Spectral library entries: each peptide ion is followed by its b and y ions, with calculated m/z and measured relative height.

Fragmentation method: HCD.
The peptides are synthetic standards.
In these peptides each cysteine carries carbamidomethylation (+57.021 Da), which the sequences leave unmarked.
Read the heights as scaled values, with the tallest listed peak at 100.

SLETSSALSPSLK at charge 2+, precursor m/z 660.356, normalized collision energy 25
147.113 7 y1
201.123 90 b2
260.197 3 y2
330.166 34 b3
347.229 3 y3
431.214 20 b4
444.282 59 y4
445.253 1 y9^2
495.777 1 y10^2
518.246 6 b5
531.314 70 y5
560.298 12 y11^2
605.278 2 b6
644.398 51 y6
676.315 6 b7
715.435 43 y7
789.399 5 b8
802.467 68 y8
876.431 5 b9
889.499 79 y9
990.547 100 y10
1119.589 66 y11
1173.600 1 b12

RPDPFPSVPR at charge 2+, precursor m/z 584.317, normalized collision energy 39
175.119 11 y1
254.161 13 b2
272.172 15 y2
278.166 2 y5^2
369.188 68 b3
371.240 1 y3
458.272 1 y4
466.241 2 b4
555.325 13 y5
613.309 8 b5
702.393 2 y6
797.394 8 b7
799.446 100 y7
896.462 4 b8
914.473 3 y8
1011.526 5 y9

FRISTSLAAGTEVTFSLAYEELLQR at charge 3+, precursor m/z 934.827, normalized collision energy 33
175.119 71 y1
303.178 18 y2
416.262 25 y3
474.269 18 b9^2
502.780 13 b10^2
529.346 29 y4
658.388 31 y5
717.883 18 b14^2
787.431 35 y6
805.457 15 b7
876.494 49 b8
947.531 40 b9
950.494 76 y7
1004.552 33 b10
1021.531 100 y8
1134.615 42 y9
1221.647 53 y10
1234.643 31 b12
1368.716 35 y11
1469.763 27 y12
1568.832 18 y13

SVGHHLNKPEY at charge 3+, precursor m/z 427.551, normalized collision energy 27
182.081 6 y1
187.108 15 b2
244.129 2 b3
259.627 1 b5^2
381.188 1 b4
408.177 17 y3
450.732 20 y7^2
518.247 3 b5
519.262 8 y8^2
536.271 5 y4
547.773 100 y9^2
550.286 3 b10^2
597.307 14 y10^2
650.314 8 y5
763.398 10 y6
900.457 17 y7

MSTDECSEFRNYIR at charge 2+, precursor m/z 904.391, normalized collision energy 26
175.119 29 y1
451.266 3 y3
565.309 8 y4
622.796 23 y9^2
687.317 100 y10^2
744.830 3 y11^2
760.793 2 b12^2
795.354 3 y12^2
838.870 2 y13^2
868.479 14 y6
940.302 3 b8
1243.472 6 b10
1633.662 9 b13